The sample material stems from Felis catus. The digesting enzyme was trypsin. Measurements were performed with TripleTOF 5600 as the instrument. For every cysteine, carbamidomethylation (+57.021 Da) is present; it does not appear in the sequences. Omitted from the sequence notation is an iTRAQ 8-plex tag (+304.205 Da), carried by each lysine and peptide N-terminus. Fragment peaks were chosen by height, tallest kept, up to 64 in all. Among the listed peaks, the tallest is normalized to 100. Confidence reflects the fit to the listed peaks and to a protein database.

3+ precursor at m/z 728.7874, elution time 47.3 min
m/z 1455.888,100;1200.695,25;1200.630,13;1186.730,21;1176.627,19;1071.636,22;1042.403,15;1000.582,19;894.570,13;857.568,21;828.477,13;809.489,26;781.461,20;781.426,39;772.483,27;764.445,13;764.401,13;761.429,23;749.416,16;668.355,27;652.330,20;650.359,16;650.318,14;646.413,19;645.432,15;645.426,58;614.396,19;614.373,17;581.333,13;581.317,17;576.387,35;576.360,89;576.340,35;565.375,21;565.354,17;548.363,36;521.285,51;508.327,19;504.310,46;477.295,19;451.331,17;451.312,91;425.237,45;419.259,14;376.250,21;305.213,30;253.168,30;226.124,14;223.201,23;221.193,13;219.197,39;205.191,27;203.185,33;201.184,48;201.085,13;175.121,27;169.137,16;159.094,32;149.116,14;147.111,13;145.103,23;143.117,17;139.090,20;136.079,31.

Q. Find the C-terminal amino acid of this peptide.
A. Lysine, symbol K.

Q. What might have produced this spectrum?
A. TAVPVLDAELLIPPK
Match confidence: 99%

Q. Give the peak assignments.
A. tag ion = 305.21; int(PVLD) = 425.24; y1 = 451.31; b2 = 477.30; y2 = 548.36; b3 = 576.36; y3 = 645.43; b5 = 772.48; b7 = 1000.58; b8 = 1071.64; b9 = 1200.70

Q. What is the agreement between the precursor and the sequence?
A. We calculate m/z 728.7870, so the error is +0.6 ppm.

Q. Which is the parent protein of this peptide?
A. Elongator complex protein 1 (ELP1, A0ABI7WIS0), residues 1310 to 1324.

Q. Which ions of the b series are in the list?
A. b2, b3, b5, b7, b8 and b9.